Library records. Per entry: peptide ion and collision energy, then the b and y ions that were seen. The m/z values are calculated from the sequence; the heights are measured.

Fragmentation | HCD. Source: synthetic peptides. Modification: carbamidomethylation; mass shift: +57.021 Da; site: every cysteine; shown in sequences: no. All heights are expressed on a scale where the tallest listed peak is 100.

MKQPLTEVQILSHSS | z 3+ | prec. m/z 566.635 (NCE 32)
```text
193.082;5 <y2>
260.143;29 <b2>
265.632;7 <y5(2+)>
322.174;5 <y6(2+)>
330.141;63 <y3>
388.201;38 <b3>
414.718;16 <b7(2+)>
417.173;95 <y4>
464.252;5 <b8(2+)>
530.257;100 <y5>
598.338;20 <b5>
643.341;97 <y6>
699.386;18 <b6>
771.400;50 <y7>
828.428;74 <b7>
870.468;9 <y8>
999.511;7 <y9>
1055.555;21 <b9>
```

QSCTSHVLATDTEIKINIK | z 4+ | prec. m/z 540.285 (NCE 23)
```text
147.113;6 <y1>
216.098;8 <b2>
260.197;2 <y2>
351.137;8 <b6(2+)>
364.755;14 <y6(2+)>
392.227;1 <y10(3+)>
400.671;6 <b7(2+)>
415.906;1 <y11(3+)>
479.800;27 <y8(2+)>
487.324;3 <y4>
537.314;6 <y9(2+)>
561.321;60 <y15(3+)>
587.838;25 <y10(2+)>
595.004;100 <y16(3+)>
600.769;4 <b11(2+)>
615.419;5 <y5>
623.356;63 <y11(2+)>
648.347;45 <y17(3+)>
677.358;28 <y18(3+)>
679.898;48 <y12(2+)>
728.503;3 <y6>
729.432;16 <y13(2+)>
```

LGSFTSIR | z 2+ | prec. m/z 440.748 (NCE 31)
```text
171.113;36 <b2>
175.119;60 <y1>
258.145;15 <b3>
288.203;5 <y2>
312.179;2 <y5(2+)>
375.235;17 <y3>
476.283;70 <y4>
623.351;29 <y5>
710.383;49 <y6>
767.405;100 <y7>
```